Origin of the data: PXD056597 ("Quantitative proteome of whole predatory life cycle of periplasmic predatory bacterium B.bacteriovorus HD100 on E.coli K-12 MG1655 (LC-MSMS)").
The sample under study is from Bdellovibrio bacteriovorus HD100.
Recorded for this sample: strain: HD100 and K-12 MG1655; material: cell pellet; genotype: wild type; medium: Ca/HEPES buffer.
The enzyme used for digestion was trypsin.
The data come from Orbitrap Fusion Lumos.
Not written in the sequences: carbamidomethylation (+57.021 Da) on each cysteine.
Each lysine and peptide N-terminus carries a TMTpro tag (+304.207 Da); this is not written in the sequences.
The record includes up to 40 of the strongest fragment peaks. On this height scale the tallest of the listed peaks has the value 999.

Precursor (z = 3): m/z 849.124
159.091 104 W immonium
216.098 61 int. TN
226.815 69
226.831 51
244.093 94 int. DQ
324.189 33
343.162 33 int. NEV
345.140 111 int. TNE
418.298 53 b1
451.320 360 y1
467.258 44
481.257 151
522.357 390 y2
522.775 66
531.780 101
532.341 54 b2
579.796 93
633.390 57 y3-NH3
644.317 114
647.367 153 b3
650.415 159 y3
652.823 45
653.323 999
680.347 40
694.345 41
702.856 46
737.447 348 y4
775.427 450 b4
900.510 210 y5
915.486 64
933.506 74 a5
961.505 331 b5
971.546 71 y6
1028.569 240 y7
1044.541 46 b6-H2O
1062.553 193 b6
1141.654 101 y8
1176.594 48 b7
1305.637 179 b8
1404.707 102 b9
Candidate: LNDQWTNEVIGAYSQAK
Est. probability: 0.99
Formula: C101[13C]14H179N25[15N]4O35; Calculated mass: 2544.3469 Da; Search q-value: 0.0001; Protein's organism: Bdellovibrio bacteriovorus; Precursor neutral mass: 2544.350 Da; Residues the ladder does not order: none